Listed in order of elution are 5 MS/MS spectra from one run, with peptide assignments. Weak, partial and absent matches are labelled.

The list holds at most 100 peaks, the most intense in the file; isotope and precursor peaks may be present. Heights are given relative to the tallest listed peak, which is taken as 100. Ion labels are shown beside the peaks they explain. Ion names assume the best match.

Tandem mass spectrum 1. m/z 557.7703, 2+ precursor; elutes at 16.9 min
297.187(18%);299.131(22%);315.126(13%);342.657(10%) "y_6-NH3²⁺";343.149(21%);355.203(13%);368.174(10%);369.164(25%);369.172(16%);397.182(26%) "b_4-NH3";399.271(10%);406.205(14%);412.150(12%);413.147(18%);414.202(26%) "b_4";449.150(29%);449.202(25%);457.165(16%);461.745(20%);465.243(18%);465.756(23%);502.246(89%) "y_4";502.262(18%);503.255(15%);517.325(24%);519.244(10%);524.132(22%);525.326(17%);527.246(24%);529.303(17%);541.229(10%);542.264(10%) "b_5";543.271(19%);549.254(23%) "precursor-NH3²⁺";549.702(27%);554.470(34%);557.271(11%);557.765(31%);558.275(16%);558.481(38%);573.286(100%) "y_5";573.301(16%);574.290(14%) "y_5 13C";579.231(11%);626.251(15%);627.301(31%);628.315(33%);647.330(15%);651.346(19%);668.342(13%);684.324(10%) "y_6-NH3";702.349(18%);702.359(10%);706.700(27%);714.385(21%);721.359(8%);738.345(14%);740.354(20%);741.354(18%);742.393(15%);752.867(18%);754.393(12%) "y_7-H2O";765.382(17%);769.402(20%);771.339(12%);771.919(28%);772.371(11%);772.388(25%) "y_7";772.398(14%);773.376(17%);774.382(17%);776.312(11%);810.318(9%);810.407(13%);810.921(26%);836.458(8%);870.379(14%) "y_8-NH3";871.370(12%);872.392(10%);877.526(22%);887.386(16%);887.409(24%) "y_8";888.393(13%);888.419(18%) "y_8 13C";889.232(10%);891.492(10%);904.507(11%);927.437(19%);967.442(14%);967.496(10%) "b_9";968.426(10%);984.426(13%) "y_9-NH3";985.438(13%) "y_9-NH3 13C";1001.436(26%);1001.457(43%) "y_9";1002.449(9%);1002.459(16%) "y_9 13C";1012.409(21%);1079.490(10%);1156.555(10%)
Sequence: LNDAQAPKEE
Reliability: 99%
PTMs: none; Monoisotopic mass: 1113.5302 Da; Matched intensity: 26%; Protein's organism: Staphylococcus aureus; Precursor neutral mass: 1113.526 Da; Stretches of unproven order: P7-E9

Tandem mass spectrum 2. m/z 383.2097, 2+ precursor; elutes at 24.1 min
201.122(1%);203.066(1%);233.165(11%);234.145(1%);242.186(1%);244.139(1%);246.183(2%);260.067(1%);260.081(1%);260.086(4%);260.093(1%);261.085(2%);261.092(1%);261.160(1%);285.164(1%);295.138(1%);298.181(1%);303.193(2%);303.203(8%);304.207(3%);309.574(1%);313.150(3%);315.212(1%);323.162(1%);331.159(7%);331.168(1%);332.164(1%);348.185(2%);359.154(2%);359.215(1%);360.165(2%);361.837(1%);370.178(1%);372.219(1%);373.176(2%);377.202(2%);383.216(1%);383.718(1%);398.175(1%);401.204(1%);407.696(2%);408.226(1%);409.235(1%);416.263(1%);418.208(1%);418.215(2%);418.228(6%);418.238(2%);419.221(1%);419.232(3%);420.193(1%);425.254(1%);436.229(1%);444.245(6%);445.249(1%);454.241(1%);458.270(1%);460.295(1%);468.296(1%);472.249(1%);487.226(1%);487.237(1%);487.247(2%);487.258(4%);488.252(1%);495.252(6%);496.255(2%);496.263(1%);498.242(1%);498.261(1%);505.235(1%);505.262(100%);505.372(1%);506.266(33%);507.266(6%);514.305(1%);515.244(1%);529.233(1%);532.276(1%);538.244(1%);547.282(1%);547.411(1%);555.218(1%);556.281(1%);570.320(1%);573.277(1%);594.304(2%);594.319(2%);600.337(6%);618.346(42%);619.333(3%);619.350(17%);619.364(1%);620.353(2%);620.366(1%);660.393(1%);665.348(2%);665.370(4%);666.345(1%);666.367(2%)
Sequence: unassigned
Precursor neutral mass: 764.405 Da

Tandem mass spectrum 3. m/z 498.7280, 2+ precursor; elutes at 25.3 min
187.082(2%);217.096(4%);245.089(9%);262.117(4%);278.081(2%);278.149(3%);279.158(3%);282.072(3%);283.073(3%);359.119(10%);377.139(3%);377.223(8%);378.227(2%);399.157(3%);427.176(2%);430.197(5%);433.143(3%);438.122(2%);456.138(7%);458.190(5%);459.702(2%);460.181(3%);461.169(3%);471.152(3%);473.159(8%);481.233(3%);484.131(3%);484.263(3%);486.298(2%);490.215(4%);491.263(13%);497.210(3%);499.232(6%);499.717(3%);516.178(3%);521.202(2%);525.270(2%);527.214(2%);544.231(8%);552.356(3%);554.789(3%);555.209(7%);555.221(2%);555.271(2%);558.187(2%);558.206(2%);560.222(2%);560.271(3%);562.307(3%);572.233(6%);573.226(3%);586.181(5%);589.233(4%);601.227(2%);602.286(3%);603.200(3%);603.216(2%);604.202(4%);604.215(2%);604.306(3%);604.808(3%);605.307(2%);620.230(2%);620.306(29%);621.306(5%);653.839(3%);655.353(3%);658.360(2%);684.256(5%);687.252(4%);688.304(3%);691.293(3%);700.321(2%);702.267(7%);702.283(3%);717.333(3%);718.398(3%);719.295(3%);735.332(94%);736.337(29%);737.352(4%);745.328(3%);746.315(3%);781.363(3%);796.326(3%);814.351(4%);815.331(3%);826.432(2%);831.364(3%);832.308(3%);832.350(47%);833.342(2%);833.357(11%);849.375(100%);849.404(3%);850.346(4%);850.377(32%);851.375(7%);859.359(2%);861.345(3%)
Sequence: no peptide assigned
Precursor neutral mass: 995.441 Da

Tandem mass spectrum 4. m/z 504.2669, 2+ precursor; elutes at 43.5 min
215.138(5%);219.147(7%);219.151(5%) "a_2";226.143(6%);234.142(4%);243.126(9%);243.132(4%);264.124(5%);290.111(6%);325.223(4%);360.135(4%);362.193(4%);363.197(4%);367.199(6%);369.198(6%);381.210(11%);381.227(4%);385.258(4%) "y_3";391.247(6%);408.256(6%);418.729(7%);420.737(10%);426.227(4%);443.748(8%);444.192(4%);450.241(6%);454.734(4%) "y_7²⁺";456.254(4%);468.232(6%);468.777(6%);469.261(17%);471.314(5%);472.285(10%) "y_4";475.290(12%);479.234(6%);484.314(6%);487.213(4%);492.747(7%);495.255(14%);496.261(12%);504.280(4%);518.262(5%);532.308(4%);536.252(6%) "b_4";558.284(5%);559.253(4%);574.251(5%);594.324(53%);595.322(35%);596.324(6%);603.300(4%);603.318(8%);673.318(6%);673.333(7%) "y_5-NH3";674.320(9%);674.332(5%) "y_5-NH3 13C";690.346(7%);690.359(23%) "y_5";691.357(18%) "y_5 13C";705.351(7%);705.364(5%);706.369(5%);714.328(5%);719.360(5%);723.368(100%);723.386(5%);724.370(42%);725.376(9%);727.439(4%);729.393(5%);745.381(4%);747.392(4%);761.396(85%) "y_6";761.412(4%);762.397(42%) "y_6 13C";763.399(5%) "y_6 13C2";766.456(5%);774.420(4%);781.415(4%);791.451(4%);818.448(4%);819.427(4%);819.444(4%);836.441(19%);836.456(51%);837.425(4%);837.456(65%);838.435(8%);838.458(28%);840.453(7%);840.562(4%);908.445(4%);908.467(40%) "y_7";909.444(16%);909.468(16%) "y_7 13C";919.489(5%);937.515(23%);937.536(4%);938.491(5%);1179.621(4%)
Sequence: VFAW(+31.99)SPIR
Reliability: 90%
PTMs: dioxidation on W4; Monoisotopic mass: 1006.5236 Da; Matched intensity: 24%; Protein's organism: Candidatus Lokiarchaeum; Precursor neutral mass: 1006.519 Da; Stretches of unproven order: P6-R8

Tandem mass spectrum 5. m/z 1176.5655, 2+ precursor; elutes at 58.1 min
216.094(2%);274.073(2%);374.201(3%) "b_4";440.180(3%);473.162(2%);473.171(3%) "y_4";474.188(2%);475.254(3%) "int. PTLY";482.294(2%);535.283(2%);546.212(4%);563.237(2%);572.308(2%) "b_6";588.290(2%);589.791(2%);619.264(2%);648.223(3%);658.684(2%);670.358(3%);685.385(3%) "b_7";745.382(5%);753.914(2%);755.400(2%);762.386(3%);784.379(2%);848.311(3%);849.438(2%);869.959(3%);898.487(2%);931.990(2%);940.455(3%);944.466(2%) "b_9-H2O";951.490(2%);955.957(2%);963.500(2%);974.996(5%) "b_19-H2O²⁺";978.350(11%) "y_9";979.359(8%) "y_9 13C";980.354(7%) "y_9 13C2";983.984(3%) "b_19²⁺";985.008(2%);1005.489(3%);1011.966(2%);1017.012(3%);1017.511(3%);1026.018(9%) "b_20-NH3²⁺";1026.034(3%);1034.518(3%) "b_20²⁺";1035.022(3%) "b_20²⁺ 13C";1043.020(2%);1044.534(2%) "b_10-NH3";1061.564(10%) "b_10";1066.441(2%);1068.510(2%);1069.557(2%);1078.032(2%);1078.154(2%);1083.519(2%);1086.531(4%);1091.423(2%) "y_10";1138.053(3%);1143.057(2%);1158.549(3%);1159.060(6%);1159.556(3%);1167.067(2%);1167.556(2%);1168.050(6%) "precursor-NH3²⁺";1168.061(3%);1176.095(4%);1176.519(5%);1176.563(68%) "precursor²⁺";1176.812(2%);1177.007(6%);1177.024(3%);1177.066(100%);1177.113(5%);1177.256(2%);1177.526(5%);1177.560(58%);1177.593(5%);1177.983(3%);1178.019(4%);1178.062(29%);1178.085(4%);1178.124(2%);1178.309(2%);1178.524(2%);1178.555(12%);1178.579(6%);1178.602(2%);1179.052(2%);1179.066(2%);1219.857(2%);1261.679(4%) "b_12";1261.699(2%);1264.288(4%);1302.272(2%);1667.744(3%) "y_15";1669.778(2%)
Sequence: STGKPTLYNVSLIMSDTASTCY
Reliability: 75%
Precursor neutral mass: 2351.116 Da

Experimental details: The sample under study is from Candidatus Lokiarchaeum ossiferum. The sample: material: formaldehyde-crosslinked cell lysate; treatment: anti-Lokiactin antibody pull-down; extract: immunoprecipitation, on-bead digest. The digest was prepared with trypsin. Measured on timsTOF HT.